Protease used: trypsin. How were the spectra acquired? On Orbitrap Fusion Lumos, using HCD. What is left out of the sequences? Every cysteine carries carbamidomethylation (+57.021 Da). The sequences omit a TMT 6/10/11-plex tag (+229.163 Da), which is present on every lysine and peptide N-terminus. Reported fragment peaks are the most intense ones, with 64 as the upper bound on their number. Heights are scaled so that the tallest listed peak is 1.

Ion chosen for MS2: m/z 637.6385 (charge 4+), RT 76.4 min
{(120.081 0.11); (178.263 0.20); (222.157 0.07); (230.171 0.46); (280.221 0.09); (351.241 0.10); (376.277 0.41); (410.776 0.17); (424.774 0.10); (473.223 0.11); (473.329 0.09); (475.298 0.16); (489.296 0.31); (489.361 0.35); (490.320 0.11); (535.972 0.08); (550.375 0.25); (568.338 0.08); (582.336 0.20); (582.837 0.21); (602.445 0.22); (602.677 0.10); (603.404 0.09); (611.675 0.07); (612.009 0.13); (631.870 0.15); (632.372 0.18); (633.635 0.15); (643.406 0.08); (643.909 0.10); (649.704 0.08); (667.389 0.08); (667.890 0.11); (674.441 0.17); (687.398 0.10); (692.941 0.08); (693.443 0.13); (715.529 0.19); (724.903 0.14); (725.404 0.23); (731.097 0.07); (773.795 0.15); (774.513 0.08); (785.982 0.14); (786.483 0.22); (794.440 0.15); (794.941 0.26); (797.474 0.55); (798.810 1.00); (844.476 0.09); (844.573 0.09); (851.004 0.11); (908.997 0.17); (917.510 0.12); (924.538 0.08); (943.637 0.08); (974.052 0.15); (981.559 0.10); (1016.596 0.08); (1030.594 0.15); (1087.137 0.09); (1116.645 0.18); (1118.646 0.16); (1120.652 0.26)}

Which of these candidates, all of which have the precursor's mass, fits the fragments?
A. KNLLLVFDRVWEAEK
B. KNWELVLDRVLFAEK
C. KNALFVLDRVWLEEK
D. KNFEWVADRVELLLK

KNFEWVADRVELLLK, option D. In terms of matched b and y ions, the counts are 2 for A, 3 for B, 2 for C and 18 for D.

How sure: very high
Peaks accounted for: cleaved tag = 230.171, y1 = 376.277, y2 = 489.361, b4 2+ = 489.296, b9-NH3 2+ 13C = 794.941, y7 2+ = 550.375, b8 2+ 13C = 725.404, y11 2+ 13C = 786.483, y3 = 602.445, b5 2+ 13C = 582.837, b5 2+ = 582.336, y4 = 715.529, b6 2+ 13C = 632.372, b6 2+ = 631.870, b9-NH3 2+ = 794.440, b8 2+ = 724.903, y11 2+ = 785.982, b11 3+ 13C = 612.009, y10 2+ 13C = 693.443, b7 2+ 13C = 667.890, F immonium = 120.081, y9 2+ 13C = 643.909, b2 2+ = 351.241, b3 2+ = 424.774, y5 = 844.573, b7 2+ = 667.389, y6 = 943.637, y10 2+ = 692.941, y9 2+ = 643.406, b11 3+ = 611.675